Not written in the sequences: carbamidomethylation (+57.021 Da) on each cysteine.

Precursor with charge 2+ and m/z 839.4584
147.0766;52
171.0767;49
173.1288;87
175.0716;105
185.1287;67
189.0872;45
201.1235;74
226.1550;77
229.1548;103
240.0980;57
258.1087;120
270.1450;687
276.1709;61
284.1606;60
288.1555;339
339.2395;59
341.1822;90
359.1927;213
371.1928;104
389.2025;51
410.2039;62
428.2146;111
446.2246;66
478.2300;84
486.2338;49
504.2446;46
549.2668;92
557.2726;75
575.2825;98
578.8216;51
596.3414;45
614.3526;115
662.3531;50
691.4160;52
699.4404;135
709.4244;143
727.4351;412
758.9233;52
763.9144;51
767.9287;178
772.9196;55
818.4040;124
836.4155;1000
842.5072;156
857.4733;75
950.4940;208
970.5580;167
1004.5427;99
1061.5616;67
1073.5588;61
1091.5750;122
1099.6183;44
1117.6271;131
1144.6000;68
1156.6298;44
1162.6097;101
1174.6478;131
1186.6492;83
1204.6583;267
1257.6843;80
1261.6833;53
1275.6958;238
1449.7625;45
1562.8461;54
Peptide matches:
- SSIASFKDPKISTSLP [0.99]
Modifications: none
Elemental formula: C75H124N18O25
Monoisotopic mass: 1676.8985 Da
Backbone bonds with an ion: 10 of 15
Taxon: Mus musculus
Neutral mass: 1676.902 Da
Labelled peaks: 147.0766 -> a2, 171.0767 -> int ST-H2O, 173.1288 -> int SI-CO, 175.0716 -> b2, 185.1287 -> int IA, 189.0872 -> int ST, 201.1235 -> int SI, 226.1550 -> int PK, 229.1548 -> y2, 270.1450 -> b3-H2O, 276.1709 -> int FK, 288.1555 -> b3, 339.2395 -> int PKI, 341.1822 -> b4-H2O, 359.1927 -> b4, 389.2025 -> int ISTS, 428.2146 -> b5-H2O, 446.2246 -> b5, 478.2300 -> int SFKD, 575.2825 -> b6-H2O, 578.8216 -> b11-H2O++, 614.3526 -> int PKISTS, 727.4351 -> y7-H2O, 772.9196 -> b15-H2O++, 818.4040 -> b8-H2O, 836.4155 -> b8, 1061.5616 -> b10, 1156.6298 -> b11-H2O, 1174.6478 -> b11, 1261.6833 -> b12, 1449.7625 -> b14, 1562.8461 -> b15

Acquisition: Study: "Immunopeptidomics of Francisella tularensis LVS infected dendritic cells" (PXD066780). No protease digestion was performed before the peptides were measured. The instrument in this experiment was Q Exactive.